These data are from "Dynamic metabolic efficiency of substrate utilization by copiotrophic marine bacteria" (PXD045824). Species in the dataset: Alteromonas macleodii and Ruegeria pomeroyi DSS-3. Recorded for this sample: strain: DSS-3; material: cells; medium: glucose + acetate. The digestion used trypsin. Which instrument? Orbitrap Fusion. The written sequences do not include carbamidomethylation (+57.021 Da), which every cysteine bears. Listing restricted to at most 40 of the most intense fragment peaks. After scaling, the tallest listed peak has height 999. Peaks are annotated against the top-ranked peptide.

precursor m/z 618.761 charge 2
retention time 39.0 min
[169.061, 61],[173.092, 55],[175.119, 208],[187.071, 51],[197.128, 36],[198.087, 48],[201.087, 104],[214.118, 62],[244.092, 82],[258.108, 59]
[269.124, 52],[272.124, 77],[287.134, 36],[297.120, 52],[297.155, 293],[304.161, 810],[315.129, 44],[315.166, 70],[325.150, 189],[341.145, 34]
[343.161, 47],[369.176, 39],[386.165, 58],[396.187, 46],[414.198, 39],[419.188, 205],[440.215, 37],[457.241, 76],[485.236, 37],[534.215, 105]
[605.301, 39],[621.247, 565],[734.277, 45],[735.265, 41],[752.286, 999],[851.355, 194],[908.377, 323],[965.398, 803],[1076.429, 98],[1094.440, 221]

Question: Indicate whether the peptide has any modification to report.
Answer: Nope.

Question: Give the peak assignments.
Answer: 175.119 y_1 +R, 304.161 y_2 +E, 419.188 y_3 +D, 534.215 y_4 +D, 621.247 y_5 +S, 752.286 y_6 +M, 851.355 y_7 +V, 908.377 y_8 +G, 965.398 y_9 +G, 1094.440 y_10 +E, 272.124 b_3 +AAE, 386.165 b_5 +GG, 485.236 b_6 +V, 287.134 y_2-NH3, 734.277 y_6-H2O, 735.265 y_6-NH3, 1076.429 y_10-H2O, 457.241 a_6, 169.061 int(EG-H2O), 173.092 int(AE-CO), 187.071 int(EG), 201.087 int(AE), 214.118 int(GGV), 244.092 int(EGG), 258.108 int(AEG), 315.129 int(AEGG), 343.161 int(EGGV)

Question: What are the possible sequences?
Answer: AAEGGVMSDDER, confident

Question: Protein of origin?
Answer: Cytoplasmic protein (SPO3566, Q5LMJ7, Ruegeria pomeroyi), residues 175 to 186.